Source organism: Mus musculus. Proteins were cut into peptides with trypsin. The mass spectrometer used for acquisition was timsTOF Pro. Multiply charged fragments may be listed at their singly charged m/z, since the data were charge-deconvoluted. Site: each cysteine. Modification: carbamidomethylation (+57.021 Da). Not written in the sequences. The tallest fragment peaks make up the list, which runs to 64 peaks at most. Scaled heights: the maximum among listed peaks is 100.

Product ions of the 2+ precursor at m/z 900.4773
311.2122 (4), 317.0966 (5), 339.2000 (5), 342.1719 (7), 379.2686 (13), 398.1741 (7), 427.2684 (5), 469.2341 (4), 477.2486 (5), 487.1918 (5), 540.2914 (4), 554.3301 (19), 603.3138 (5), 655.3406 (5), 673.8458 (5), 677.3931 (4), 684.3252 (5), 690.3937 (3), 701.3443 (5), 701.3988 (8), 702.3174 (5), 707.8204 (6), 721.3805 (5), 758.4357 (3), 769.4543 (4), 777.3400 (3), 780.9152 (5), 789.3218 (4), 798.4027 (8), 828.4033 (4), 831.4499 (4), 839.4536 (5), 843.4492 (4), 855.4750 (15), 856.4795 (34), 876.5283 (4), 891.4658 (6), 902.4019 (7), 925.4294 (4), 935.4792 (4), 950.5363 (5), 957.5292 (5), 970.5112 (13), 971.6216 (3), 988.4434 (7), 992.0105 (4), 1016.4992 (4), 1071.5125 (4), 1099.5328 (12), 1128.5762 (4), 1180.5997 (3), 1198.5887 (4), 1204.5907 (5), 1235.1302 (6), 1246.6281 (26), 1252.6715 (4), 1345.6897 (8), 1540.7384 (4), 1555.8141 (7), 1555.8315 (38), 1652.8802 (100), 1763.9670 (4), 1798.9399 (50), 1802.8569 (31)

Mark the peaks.
y6 = 758.4357, y7 +P = 855.4750, y8 +D = 970.5112, y9 +E = 1099.5328, y10 +F = 1246.6281, y11 +V = 1345.6897, y13 +PI = 1555.8315, y14 +P = 1652.8802, b5 = 554.3301, b6 +F = 701.3988, y8-NH3++ = 477.2486, y12-NH3++ = 721.3805, precursor-H2O++ = 891.4658

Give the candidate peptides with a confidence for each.
FPPIVFEDPYHVALR
Confidence in the match: 99%

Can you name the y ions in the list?
y6, y7, y8, y9, y10, y11, y13 and y14.